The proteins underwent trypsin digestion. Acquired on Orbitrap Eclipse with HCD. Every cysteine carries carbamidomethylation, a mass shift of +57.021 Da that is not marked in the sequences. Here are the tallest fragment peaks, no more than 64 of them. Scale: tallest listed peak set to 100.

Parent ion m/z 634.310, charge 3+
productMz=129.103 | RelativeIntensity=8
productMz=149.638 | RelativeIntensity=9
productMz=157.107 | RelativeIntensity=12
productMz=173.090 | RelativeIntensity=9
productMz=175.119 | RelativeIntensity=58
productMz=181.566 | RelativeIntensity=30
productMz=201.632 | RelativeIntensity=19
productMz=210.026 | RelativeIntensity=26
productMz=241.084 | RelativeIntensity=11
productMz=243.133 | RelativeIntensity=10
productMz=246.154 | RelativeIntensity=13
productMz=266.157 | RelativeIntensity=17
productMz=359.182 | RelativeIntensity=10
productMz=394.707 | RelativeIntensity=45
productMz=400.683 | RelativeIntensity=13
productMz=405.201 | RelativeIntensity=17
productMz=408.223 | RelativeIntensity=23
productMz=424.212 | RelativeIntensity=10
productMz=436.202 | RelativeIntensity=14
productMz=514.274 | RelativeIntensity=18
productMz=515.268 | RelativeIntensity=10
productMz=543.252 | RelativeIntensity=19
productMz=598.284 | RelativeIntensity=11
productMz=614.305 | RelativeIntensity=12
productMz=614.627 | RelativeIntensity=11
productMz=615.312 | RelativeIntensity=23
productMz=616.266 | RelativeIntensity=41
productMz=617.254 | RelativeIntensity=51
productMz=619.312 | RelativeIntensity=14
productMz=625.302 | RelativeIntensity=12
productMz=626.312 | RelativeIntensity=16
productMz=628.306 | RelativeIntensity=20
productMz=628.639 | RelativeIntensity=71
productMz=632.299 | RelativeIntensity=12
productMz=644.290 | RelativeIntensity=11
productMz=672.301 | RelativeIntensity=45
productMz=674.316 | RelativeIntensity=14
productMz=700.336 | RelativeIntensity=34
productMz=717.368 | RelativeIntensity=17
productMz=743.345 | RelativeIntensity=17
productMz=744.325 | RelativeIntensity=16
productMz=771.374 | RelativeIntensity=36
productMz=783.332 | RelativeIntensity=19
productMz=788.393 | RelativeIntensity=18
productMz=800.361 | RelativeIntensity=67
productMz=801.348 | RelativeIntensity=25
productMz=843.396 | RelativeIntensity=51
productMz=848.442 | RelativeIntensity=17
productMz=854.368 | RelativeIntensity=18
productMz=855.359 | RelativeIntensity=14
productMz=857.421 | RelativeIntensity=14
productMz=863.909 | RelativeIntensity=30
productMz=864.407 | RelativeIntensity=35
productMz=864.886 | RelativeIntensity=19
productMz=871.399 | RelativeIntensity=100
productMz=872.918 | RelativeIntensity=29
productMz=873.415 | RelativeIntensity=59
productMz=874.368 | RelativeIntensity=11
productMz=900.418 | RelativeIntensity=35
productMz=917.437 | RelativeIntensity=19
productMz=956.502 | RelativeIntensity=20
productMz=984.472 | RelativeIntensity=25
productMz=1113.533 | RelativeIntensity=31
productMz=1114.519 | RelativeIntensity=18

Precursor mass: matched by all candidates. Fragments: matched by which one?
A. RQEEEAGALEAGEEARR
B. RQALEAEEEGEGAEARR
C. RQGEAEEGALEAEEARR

A; RQEEEAGALEAGEEARR. The b and y ion matches total 20 for A, 8 for B and 7 for C.

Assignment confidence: very strong, 99%
Labelled peaks: 175.119 -> y1 | 201.632 -> y3(2+) | 243.133 -> int(LE) | 266.157 -> y4(2+) | 359.182 -> y6(2+) | 394.707 -> y7(2+) | 400.683 -> b7(2+) | 436.202 -> b8(2+) | 514.274 -> y4-NH3 | 543.252 -> b4 | 615.312 -> y12(2+) | 628.306 -> parent-H2O(3+) | 628.639 -> parent-NH3(3+) | 672.301 -> b5 | 700.336 -> y6-NH3 | 717.368 -> y6 | 743.345 -> b6 | 771.374 -> y7-NH3 | 783.332 -> b7-NH3 | 788.393 -> y7 | 800.361 -> b7 | 843.396 -> a8 | 854.368 -> b8-NH3 | 863.909 -> b16(2+) | 864.407 -> y16-NH3(2+) | 871.399 -> b8 | 872.918 -> y16(2+) | 873.415 -> y16(2+) iso1 | 900.418 -> y8-NH3 | 917.437 -> y8 | 984.472 -> b9 | 1113.533 -> b10